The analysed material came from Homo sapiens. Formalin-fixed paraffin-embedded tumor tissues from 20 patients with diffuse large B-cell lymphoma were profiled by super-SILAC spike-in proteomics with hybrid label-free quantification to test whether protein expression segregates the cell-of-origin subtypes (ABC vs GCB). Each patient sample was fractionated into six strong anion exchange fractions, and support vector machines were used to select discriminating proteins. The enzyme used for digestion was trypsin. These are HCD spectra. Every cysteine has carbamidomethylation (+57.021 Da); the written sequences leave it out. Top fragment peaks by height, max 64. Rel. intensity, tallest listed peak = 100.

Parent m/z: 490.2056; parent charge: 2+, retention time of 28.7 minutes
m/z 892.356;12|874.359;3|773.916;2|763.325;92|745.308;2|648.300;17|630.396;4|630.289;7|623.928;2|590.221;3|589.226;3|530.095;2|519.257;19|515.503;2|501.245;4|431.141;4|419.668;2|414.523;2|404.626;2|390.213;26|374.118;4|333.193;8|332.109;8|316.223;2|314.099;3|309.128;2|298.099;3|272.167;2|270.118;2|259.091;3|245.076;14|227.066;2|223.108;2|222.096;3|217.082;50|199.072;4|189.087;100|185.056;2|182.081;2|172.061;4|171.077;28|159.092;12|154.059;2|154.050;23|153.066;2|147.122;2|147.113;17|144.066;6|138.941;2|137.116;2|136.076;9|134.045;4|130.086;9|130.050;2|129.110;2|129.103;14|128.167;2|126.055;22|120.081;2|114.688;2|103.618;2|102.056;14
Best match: SEDEEGWK 0.99
Chemical formula: C41H58N10O18
Calculated monoisotopic mass: 978.3931 Da
Share of listed intensity explained: 71%
Backbone bonds with an ion: 6 of 7
From protein: Gem-associated protein 2 (GEMIN2, O14893)
Protein positions: 138-145
Taxon: Homo sapiens
Precursor neutral mass: 978.397 Da
Peak labels: 102.056 [Imm-E], 129.103 [y(1)-18], 130.086 [y(1)-17], 147.113 [y(1)], 159.092 [Imm-W], 189.087 [a(2)], 199.072 [b(2)-18], 217.082 [b(2)], 227.066 [internal ED-18], 245.076 [internal ED], 259.091 [internal EE], 314.099 [b(3)-18], 332.109 [b(3)], 333.193 [y(2)], 374.118 [internal EDE], 390.213 [y(3)], 431.141 [internal DEEG], 501.245 [y(4)-18], 519.257 [y(4)], 630.289 [y(5)-18], 648.300 [y(5)], 763.325 [y(6)], 874.359 [y(7)-18]